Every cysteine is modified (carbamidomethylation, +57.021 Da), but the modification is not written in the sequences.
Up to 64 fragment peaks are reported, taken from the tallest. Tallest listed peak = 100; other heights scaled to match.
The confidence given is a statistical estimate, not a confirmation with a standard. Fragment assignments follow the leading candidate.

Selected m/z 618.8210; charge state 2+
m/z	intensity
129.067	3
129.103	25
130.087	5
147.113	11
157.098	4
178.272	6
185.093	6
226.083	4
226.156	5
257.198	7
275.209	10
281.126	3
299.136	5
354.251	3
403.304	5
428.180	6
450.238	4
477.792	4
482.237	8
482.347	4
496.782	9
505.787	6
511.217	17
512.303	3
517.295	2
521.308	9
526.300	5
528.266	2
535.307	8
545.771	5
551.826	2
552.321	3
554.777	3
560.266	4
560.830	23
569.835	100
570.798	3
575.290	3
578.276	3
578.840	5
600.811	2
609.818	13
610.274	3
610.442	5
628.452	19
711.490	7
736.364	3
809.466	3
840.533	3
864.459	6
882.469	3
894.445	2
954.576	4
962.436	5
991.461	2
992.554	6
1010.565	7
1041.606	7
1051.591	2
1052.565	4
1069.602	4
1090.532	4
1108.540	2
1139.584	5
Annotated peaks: no ion series assigned
Candidate sequences: unknown
Neutral mass: 1235.627 Da

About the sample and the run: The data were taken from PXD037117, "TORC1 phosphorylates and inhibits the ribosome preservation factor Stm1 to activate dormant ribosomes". The study's record names Saccharomyces cerevisiae and Homo sapiens. Sample details: extract: phosphopeptides (Fe(III)-IMAC enrichment). Acquisition instrument: Orbitrap Fusion Lumos.